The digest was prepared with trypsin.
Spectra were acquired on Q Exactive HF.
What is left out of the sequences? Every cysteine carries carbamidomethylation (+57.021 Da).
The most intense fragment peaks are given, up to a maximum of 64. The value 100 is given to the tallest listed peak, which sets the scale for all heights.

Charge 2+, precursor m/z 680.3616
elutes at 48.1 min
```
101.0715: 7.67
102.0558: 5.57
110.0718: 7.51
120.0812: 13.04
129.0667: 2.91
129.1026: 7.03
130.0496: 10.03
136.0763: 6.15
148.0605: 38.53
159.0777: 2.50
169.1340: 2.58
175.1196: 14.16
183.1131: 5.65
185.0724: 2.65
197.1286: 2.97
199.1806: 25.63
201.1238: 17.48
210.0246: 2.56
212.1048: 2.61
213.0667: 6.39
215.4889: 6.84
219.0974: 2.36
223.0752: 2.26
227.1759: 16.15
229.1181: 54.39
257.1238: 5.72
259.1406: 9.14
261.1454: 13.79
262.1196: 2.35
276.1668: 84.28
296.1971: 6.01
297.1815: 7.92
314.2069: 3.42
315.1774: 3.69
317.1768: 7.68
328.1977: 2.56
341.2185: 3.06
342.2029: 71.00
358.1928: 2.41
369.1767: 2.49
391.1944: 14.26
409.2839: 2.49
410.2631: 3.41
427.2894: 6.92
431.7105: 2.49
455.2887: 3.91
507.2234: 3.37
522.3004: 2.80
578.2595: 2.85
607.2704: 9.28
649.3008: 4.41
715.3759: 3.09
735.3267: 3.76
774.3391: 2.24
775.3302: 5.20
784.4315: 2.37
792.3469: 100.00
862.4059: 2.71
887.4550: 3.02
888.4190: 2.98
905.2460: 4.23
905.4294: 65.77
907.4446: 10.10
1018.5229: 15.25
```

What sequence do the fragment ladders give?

A neutral mass of 1358.709 Da follows from the precursor at m/z 680.3616 with charge 2+.

y-ion series, C-terminus onward, starting at 19.018 (water plus a proton):
y1 175.1196: +156.1018 = R
y2 276.1668: +101.0472 = T
y3 391.1944: +115.0276 = D
y5 607.2704: +216.0760 = a gap that could be D + T, or E + S
y6 735.3267: +128.0563 = Q
y7 792.3469: +57.0202 = G
y8 905.4294: +113.0825 = L/I
y9 1018.5229: +113.0935 = L/I
Mass difference, last y ion to MH+: 341.19 = an unresolved gap

Here is the b series, read from the N-terminus and starting from a proton (1.007):
b2 229.1181: +228.1108 = a gap that could be D + L/I, or E + V, or M + P
b3 342.2029: +113.0848 = L/I
b4 455.2887: +113.0858 = L/I

Reading, N- to C-terminus: <228.1108>LLLGQ<216.0760>DTR (unresolved stretches are given as masses). I and L are not distinguished.

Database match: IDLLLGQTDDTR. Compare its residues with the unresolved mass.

Gap 228.1108 -> ID (228.111)
Gap 216.0760 -> TD (216.075)
Total: 1358.704 Da calculated, 1358.709 Da from the precursor.

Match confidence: 99%
Annotation:
175.1196 → y1
276.1668 → y2
391.1944 → y3
607.2704 → y5
735.3267 → y6
792.3469 → y7
905.4294 → y8
1018.5229 → y9
229.1181 → b2
342.2029 → b3
455.2887 → b4
259.1406 → y2-NH3
774.3391 → y7-H2O
775.3302 → y7-NH3
888.4190 → y8-NH3
201.1238 → a2
314.2069 → a3
427.2894 → a4
199.1806 → internal LL-CO
227.1759 → internal LL
101.0715 → imm(Q)